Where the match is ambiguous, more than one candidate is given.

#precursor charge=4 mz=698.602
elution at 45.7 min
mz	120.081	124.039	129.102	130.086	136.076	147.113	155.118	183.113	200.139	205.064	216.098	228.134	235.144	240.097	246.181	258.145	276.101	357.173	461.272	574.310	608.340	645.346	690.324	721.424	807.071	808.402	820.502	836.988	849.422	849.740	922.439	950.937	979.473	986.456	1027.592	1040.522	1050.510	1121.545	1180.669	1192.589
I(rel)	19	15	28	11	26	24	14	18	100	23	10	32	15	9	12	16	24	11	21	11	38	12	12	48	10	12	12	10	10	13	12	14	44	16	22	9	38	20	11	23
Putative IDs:
* NLEQQVNHSQQGHTNANAVLFSQVK (prob. 0.90)
Modifications: none; Elemental formula: C118H187N39O40; Matched intensity: 49%; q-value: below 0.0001; Species: Homo sapiens; Observed mass: 2790.379 Da; Residues the ladder does not order: N1-L2, Q4-V6, N7-N17, S22-Q23
Labelled peaks: 120.081 = imm F, 129.102 = y1-H2O, 130.086 = y1-NH3, 147.113 = y1, 200.139 = a2, 216.098 = internal-SQ, 228.134 = b2, 246.181 = y2, 357.173 = b3, 461.272 = y4, 608.340 = y5, 721.424 = y6, 808.402 = b7-H2O, 950.937 = b17 2+, 986.456 = b18 2+, 1040.522 = y19 2+
Probable co-eluting peptide: GM[+15.9949]AAAGNYAWVNR [z=2] - 205.064 = b2, 276.101 = b3, 574.310 = y4, 645.346 = y5, 979.473 = y8, 1050.510 = y9, 1121.545 = y10, 1192.589 = y11

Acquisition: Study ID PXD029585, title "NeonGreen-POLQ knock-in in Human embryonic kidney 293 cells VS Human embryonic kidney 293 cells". The sample was sourced from Homo sapiens. Sample conditions: strain: HEK-293T; material: nuclear extract; extract: mNeonGreen-Trap immunoprecipitation. The proteins underwent trypsin digestion. Instrument and fragmentation method: Orbitrap Exploris 480, HCD.